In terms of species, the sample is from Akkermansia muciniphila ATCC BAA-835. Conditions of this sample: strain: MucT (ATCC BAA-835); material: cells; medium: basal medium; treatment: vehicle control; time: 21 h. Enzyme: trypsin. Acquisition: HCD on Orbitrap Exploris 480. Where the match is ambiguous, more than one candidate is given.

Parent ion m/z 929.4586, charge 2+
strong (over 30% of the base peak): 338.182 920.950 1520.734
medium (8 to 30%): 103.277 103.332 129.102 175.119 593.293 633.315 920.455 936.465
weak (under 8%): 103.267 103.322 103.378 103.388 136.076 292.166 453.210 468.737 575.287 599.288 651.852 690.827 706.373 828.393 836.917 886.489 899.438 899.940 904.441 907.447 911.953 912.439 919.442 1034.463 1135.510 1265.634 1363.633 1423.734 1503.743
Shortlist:
#1 VSYKDLTDAQQRDYR	near certain, 99%
Molecular formula: C79H124N24O28; Theoretical neutral mass: 1856.9017 Da; Matched intensity: 76%; Bond coverage: 7 of 14; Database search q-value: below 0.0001; Protein match: Uncharacterized protein (Amuc_1426, B2UKX5); Position in protein: 54-68; Organism: Akkermansia muciniphila; Neutral mass: 1856.903 Da
Peak labels: y1 = 175.119 | y2 = 338.182 | y3 = 453.210 | y7 = 936.465 | y7^2 = 468.737 | y10 = 1265.634 | y10^2 = 633.315 | y11^2 = 690.827 | b5 = 593.293 | b6 = 706.373 | b13 = 1520.734 | y7-NH3 = 919.442 | y8-NH3 = 1034.463 | y9-NH3 = 1135.510 | y11-NH3 = 1363.633 | b5-H2O = 575.287 | b8-H2O = 904.441 | p-H2O^2 = 920.455 | p-NH3^2 = 920.950 | internal YK = 292.166 | immonium Y = 136.076